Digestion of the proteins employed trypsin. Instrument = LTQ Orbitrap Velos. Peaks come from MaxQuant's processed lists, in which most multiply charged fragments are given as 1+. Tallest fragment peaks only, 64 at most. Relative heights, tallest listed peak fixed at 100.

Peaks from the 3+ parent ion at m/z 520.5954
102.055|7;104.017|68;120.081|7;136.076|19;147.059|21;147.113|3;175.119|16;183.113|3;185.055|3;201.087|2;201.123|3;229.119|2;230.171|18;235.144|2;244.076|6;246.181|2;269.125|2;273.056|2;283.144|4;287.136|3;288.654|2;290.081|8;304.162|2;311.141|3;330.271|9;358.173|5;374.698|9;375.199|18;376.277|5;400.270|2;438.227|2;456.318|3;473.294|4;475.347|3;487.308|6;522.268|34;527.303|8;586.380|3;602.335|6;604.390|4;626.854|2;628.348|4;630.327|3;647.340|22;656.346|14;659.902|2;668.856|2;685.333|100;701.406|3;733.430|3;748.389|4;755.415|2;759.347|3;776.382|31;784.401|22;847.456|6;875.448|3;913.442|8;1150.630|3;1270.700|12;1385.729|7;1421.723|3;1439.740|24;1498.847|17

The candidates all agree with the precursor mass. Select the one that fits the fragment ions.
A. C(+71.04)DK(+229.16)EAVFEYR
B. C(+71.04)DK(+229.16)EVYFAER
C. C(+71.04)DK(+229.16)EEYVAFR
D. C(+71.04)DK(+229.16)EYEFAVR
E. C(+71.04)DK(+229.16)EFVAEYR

Selected: B, C(+71.04)DK(+229.16)EVYFAER.

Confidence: 99%
Identified fragments: 102.055 imm(E); 120.081 imm(F); 136.076 imm(Y); 147.059 a1; 175.119 y1; 201.087 internal-AE; 201.123 internal-EV-CO; 229.119 internal-EV; 230.171 whole tag; 283.144 internal-YF-CO; 287.136 y2-NH3; 290.081 b2; 304.162 y2; 311.141 internal-YF; 358.173 y3-NH3; 375.199 y3; 438.227 b5²⁺; 473.294 internal-DK(+229.16); 487.308 internal-K(+229.16)E; 522.268 y4; 586.380 internal-K(+229.16)EV; 602.335 internal-DK(+229.16)E; 626.854 y8-H2O²⁺; 647.340 b3; 685.333 y5; 701.406 internal-DK(+229.16)EV; 748.389 a4; 776.382 b4; 784.401 y6; 847.456 a5; 875.448 b5; 913.442 y7; 1270.700 y8; 1385.729 y9